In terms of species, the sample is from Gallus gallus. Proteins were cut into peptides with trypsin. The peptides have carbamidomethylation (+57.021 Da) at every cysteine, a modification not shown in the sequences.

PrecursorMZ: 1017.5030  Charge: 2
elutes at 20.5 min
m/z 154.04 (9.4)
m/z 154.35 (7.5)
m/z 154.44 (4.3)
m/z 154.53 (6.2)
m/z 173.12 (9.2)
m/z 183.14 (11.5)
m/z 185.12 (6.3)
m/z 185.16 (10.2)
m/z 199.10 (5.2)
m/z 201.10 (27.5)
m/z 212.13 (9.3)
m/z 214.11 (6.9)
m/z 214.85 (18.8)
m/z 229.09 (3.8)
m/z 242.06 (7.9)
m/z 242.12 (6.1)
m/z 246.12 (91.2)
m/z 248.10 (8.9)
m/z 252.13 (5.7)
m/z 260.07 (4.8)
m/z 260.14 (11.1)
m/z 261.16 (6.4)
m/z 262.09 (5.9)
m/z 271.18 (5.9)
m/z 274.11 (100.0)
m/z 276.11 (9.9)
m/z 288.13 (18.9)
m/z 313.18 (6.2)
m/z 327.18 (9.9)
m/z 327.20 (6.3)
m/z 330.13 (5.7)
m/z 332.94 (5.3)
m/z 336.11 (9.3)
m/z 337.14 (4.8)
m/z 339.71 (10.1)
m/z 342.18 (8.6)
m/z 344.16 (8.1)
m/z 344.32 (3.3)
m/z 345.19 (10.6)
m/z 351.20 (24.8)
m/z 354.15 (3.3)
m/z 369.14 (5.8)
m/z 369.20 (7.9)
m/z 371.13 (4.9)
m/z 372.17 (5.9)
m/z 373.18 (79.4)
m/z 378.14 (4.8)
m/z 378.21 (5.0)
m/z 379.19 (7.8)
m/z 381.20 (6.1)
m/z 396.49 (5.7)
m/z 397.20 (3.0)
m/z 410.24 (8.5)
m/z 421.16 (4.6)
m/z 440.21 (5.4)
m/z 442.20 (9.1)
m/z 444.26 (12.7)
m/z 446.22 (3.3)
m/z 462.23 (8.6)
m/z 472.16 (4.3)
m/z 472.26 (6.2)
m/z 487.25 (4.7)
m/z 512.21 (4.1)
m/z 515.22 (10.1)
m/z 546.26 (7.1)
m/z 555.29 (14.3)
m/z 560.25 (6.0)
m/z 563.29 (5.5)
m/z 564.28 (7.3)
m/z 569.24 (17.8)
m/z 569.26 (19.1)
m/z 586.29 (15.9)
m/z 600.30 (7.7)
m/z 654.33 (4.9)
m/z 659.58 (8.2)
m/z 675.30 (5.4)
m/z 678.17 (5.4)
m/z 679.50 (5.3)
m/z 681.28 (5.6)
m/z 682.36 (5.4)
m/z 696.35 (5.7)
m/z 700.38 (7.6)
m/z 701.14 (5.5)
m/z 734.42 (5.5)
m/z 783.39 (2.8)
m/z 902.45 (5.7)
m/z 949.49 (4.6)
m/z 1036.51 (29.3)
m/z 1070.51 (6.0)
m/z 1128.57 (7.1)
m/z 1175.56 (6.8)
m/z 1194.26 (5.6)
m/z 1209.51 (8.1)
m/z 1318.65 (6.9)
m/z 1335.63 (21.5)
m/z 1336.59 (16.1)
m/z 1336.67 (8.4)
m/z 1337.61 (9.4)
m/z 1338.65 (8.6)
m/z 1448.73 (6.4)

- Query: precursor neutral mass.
  2032.991 Da, obtained as 2 × (m/z − 1.00728).

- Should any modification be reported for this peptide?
  The answer is no.

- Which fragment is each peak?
  462.23 (y3) | 563.29 (y4) | 949.49 (y8) | 1036.51 (y9) | 1335.63 (y12) | 1448.73 (y13) | 274.11 (b2) | 373.18 (b3) | 472.26 (b4) | 586.29 (b5) | 546.26 (y4-NH3) | 569.26 (b5-NH3) | 682.36 (b6-NH3) | 246.12 (a2) | 345.19 (a3) | 444.26 (a4) | 313.18 (int. VVN)

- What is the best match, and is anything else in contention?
  CLVVNLPSDSSLSVTWTR - 99%

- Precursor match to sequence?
  With a calculated m/z of 1017.5199, the error comes to -16.6 ppm.

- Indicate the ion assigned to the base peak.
  What appears at m/z 274.11 is b2, namely the first 2 residues (CL), charge 1+.

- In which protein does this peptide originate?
  Ig-like domain-containing protein (A0A8V0XLK0), residues 372 to 389; it is shared, with other genes numbering 1.